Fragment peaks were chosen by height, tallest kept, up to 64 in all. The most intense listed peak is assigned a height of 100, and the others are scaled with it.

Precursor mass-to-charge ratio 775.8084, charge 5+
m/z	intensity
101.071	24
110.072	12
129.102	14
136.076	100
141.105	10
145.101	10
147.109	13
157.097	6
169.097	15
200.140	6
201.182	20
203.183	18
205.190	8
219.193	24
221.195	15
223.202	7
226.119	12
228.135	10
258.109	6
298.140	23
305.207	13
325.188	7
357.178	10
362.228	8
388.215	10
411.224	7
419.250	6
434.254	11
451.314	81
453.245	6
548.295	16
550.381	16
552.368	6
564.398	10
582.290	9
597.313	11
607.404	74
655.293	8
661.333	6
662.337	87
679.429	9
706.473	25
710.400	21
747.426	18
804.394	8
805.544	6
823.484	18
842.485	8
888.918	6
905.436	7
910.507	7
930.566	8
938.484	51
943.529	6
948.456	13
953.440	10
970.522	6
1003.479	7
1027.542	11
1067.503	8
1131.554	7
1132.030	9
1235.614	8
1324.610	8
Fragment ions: 451.314 = y1+ +K(+304.21) | 550.381 = y2+ +V | 607.404 = y3+ +G | 706.473 = y4+ +V | 805.544 = y5+ +V | 362.228 = b1+ +(+304.21)-G | 419.250 = b2+ +G | 548.295 = b3+ +E | 662.337 = b4+ +N | 938.484 = b6+ +IY | 1235.614 = b9+ +PAE | 1131.554 = b17++ | 905.436 = b21+++ | 948.456 = b22+++ +E | 1003.479 = b15-H2O++ | 129.102 = internal VG-CO | 157.097 = internal VG | 169.097 = internal PA | 200.140 = internal NI-CO | 226.119 = internal PQ | 228.135 = internal NI | 258.109 = internal QE | 298.140 = internal PAE | 325.188 = internal PQV | 357.178 = internal ENI | 411.224 = internal PAEL | 453.245 = internal PQVQ | 655.293 = internal PAELED | 101.071 = immonium Q | 110.072 = immonium H | 136.076 = immonium Y
Likeliest peptide: (+304.21)-GGENIYPAELEDFFHTHPQVQEVQVVGVK(+304.21) (99%)
PTMs: an iTRAQ 8-plex tag on the N-terminus and an iTRAQ 8-plex tag on K29; Chemical formula: C162[13C]14H268N44[15N]2O52; Backbone bonds with an ion: 14 of 28; Protein's organism: Capra hircus; Residues the ladder does not order: I5-Y6, P7-E9, L10-H17, P18-Q21, V23-Q24
Probably mixed in: (+304.21)-EYLIM(+15.99)GLDGATYDLK(+304.21) [z=3] - 564.398 = y2+ | 597.313 = b2+ | 679.429 = y3+ | 710.400 = b3+ | 823.484 = b4+ | 842.485 = y4+ | 943.529 = y5+ | 970.522 = b5+ | 1027.542 = b6+

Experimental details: Taxon: Capra hircus. Recorded for this sample: strain: Anhui white goat; material: ovary; itraq mix: prepubertal and pubertal ovaries. Digest: trypsin. MS used: Q Exactive HF.